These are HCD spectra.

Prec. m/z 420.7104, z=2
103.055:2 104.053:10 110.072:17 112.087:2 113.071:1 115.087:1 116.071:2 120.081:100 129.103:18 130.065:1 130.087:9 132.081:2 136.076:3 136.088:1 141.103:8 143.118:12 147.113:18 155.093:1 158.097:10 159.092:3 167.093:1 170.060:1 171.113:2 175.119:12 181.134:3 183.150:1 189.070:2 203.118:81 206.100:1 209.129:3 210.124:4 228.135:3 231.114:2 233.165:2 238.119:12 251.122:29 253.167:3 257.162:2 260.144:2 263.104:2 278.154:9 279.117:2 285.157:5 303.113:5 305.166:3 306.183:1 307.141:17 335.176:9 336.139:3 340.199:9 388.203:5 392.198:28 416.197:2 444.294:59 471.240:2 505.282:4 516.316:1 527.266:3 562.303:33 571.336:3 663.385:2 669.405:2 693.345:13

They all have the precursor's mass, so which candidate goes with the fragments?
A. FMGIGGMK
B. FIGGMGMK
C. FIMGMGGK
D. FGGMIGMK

Candidate A. Match counts for b and y ions: 9 for A, 4 for B, 3 for C and 4 for D.

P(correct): 0.99
Identified fragments: 120.081 imm(F), 562.303 y6, 251.122 a2, 392.198 y4, 147.113 y1, 129.103 y1-H2O, 693.345 y7, 143.118 GI-CO internal, 104.053 imm(M), 130.087 y1-NH3, 335.176 y3, 278.154 y2, 285.157 GIGG internal, 505.282 y5, 336.139 b3, 228.135 GIG internal, 171.113 GI internal, 279.117 b2, 260.144 y2-H2O, 189.070 MG internal